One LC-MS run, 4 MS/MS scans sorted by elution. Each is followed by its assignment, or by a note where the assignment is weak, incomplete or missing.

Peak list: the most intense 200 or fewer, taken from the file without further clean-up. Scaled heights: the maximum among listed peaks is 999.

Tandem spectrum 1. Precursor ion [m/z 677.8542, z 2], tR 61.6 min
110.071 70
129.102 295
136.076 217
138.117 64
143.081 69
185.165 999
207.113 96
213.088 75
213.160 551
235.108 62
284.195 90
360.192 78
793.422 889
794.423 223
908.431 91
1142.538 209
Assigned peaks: 185.165 [a2]; 793.422 [y7]; 213.160 [b2]; 794.423 [y7 M+1]; 136.076 [imm Y]; 1142.538 [y10]; 207.113 [internal AY-CO]; 908.431 [y8]; 284.195 [b3]; 360.192 [internal PYV]; 213.088 [internal DP]; 235.108 [internal AY]
Likeliest peptide: VIAYDPYVTSAR [0.90]
Cleavages seen: 4 of 11
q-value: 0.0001

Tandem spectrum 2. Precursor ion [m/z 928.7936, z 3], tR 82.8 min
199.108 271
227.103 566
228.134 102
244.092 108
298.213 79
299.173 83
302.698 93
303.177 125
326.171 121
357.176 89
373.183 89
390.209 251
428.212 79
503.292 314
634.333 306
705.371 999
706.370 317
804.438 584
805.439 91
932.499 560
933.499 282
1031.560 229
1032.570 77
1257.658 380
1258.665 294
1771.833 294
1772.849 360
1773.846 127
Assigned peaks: 705.371 [y6]; 804.438 [y7]; 227.103 [internal PE]; 932.499 [y8]; 1257.658 [y11]; 706.370 [y6 M+1]; 503.292 [y4]; 634.333 [y5]; 1258.665 [y11 M+1]; 933.499 [y8 M+1]; 199.108 [internal PE-CO]; 390.209 [y3]; 1031.560 [y9]; 303.177 [y2]; 326.171 [internal PEV]; 244.092 [internal DQ]; 228.134 [internal VQ]; 805.439 [y7 M+1]; 357.176 [internal IDQ]; 373.183 [y3-NH3]; 299.173 [internal QVA]; 298.213 [b3]; 1032.570 [y9 M+1]
Likeliest peptide: AIIDQYATHPGDTGSPEVQVAMLSQR [0.90]
Cleavages seen: 10 of 25
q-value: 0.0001

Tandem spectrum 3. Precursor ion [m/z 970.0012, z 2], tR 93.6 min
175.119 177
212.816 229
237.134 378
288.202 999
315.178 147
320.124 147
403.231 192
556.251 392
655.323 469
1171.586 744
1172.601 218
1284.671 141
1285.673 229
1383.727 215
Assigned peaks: 288.202 [y2]; 1171.586 [y10]; 655.323 [b6]; 556.251 [b5]; 237.134 [internal VH]; 1383.727 [y12]; 403.231 [y3]; 175.119 [y1]; 320.124 [b3]; 1284.671 [y11]
Likeliest peptide: GFDVHVLPQDVTIDDIR [0.90]
Cleavages seen: 7 of 16
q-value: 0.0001

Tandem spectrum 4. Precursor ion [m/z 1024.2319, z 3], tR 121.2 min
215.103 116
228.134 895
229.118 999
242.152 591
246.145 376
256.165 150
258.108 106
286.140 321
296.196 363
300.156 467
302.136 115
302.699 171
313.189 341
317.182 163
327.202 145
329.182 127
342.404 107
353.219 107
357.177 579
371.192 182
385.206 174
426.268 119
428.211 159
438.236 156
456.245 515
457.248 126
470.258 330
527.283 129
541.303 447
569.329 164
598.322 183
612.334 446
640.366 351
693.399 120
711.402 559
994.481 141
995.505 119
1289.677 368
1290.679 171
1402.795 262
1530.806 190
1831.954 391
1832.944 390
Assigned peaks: 229.118 [y2-NH3]; 228.134 [y2-H2O]; 242.152 [internal AAV]; 711.402 [b8]; 456.245 [b5]; 300.156 [y3-NH3]; 246.145 [y2]; 296.196 [internal PVV]; 640.366 [b7]; 313.189 [internal IAQ]; 286.140 [internal VDA]; 371.192 [internal DAIA]; 385.206 [b4]; 569.329 [b6]; 317.182 [y3]; 428.211 [internal DIAQ]; 438.236 [b5-H2O]; 256.165 [internal AIA]; 327.202 [internal AIAA]; 527.283 [y5-H2O]; 329.182 [internal LQS]; 457.248 [b5 M+1]; 302.136 [internal SVD]
Likeliest peptide: AVVDAIAAVPTGAGDRPIEPVVLQSVDIAQV [0.60]

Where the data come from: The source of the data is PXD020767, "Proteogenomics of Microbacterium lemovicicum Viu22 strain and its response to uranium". The sample originates from Microbacterium sp. LEw-1055. Recorded for this sample: strain: Viu22. The enzyme used for digestion was trypsin. Acquisition was done on Q Exactive HF.